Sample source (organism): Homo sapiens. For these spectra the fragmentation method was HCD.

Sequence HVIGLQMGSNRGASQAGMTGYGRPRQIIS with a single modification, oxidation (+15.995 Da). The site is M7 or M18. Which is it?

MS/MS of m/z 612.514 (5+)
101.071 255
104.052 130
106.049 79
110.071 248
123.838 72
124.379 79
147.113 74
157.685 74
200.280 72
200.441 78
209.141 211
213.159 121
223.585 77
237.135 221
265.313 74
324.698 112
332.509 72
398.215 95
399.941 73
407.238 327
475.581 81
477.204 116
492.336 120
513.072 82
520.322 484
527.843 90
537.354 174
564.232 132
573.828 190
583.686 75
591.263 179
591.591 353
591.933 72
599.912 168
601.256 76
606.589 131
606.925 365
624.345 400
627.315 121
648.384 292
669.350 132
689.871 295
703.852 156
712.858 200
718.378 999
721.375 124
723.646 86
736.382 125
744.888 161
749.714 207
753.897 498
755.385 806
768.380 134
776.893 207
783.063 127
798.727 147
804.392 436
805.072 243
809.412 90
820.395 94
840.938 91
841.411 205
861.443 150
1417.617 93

With the modification on M7 there is a fit to y13++ at 718.378, y14++ at 753.897 and y22+++ at 755.385; with it on M18 there is not. The modification sits at M7, so the peptide is HVIGLQM[+15.9949]GSNRGASQAGMTGYGRPRQIIS.

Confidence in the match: 0.99
Peak labels:
- 101.071: imm Q
- 104.052: imm M
- 106.049: y1
- 110.071: imm H
- 209.141: a2
- 213.159: VI internal
- 237.135: b2
- 324.698: b6++
- 398.215: b7++
- 407.238: b4
- 475.581: b14+++
- 520.322: b5
- 573.828: y10++
- 624.345: y11++
- 648.384: b6
- 669.350: b13++
- 689.871: y12++
- 703.852: b14-H2O++
- 712.858: b14++
- 718.378: y13++
- 736.382: y21+++
- 744.888: y14-H2O++
- 753.897: y14++
- 755.385: y22+++
- 768.380: b15-NH3++
- 776.893: b15++
- 804.392: y23+++
- 809.412: y15-NH3++
- 861.443: y16++